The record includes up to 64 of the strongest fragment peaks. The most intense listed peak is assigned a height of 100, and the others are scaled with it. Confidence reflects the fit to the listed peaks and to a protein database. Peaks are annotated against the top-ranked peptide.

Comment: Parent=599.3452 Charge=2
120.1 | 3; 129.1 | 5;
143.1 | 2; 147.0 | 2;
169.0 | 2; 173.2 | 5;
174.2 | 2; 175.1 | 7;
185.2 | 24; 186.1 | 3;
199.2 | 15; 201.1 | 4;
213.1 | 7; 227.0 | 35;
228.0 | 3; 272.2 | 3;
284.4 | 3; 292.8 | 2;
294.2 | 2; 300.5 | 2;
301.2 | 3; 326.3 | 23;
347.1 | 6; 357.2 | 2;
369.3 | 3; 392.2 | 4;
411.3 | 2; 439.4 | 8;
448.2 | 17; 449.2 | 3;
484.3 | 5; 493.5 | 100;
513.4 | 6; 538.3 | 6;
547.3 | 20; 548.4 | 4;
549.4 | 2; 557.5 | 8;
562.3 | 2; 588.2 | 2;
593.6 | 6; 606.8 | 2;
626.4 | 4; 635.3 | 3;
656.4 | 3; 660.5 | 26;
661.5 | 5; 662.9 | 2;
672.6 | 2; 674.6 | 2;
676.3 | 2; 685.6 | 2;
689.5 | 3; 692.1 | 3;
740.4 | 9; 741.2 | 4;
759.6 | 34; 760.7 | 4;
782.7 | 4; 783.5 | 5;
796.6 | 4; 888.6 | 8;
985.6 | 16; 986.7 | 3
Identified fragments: 175.1 -> y1 +R, 347.1 -> y3 +GD, 448.2 -> y4 +T, 547.3 -> y5 +V, 660.5 -> y6 +L, 759.6 -> y7 +V, 888.6 -> y8 +E, 985.6 -> y9 +P, 493.5 -> y9^2, 213.1 -> b2 +LV, 439.4 -> b4 +PE, 538.3 -> b5 +V, 272.2 -> y2-H2O, 185.2 -> a2, 411.3 -> a4, 449.2 -> y4 M+1, 548.4 -> y5 M+1, 661.5 -> y6 M+1, 760.7 -> y7 M+1, 986.7 -> y9 M+1
Best candidate: LVPEVLVTGDR
Chance of being right: 99%
Modified residues: none; Chemical formula: C53H92N14O17; Error: -0.5 ppm; Explained intensity: 59%; Bonds covered: 8 of 10; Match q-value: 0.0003; Source protein: Diaminopimelate decarboxylase (lysA, A0A1S1NZ40); Stretches of unproven order: L1-V2, G9-D10

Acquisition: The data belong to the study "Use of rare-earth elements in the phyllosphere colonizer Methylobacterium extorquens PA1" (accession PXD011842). The specimen is from Methylorubrum extorquens PA1. Sample details: strain: PA1; material: bacterial cells. Enzyme used for proteolysis: trypsin. The peptide ions were fragmented by HCD; the mass spectrometer was Orbitrap Fusion. Fragments were measured at unit resolution, so match them within 0.5 m/z.